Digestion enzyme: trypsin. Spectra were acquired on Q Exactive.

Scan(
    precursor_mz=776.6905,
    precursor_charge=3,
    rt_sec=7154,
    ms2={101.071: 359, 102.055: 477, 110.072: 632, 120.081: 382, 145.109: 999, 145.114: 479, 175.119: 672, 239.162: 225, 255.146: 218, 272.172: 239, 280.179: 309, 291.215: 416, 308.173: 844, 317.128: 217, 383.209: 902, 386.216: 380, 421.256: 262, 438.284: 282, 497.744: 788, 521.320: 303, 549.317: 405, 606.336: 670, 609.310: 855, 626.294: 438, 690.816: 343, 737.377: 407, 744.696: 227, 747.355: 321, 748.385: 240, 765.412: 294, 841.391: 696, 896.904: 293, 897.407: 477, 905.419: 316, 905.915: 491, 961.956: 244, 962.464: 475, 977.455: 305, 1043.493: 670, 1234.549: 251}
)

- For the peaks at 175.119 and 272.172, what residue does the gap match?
  The gap is 97.053, which matches proline (P), residue mass 97.053.

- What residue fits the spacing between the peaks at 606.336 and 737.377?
  Taking the difference yields 131.041, in agreement with methionine (M), residue mass 131.040.

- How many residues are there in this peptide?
  21 residues in total.

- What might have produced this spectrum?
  {"[+144.1021]-YLQGMLEAGEGGDRPGS[+79.9663]GGPR": 0.99}

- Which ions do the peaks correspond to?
  175.119 y1, 272.172 y2, 386.216 y4, 308.173 b1, 421.256 b2, 549.317 b3, 606.336 b4, 737.377 b5, 255.146 y2-NH3, 609.310 y7-H3PO4, 765.412 y8-H3PO4, 383.209 y8-H3PO4(2+), 497.744 y11-H3PO4(2+), 626.294 y14-H3PO4(2+), 690.816 y15-H3PO4(2+), 747.355 y16-H3PO4(2+), 841.391 y18-H3PO4(2+), 905.419 y19-H3PO4(2+), 961.956 y20-H3PO4(2+), 280.179 a1, 521.320 a3, 317.128 int. QGM, 101.071 Imm-Q, 102.055 Imm-E, 145.109 whole tag, 905.915 y19-H3PO4(2+) isotope, 962.464 y20-H3PO4(2+) isotope

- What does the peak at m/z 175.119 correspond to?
  m/z 175.119: y1, the last residue (R), charge 1+.

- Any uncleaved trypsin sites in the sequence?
  No missed sites.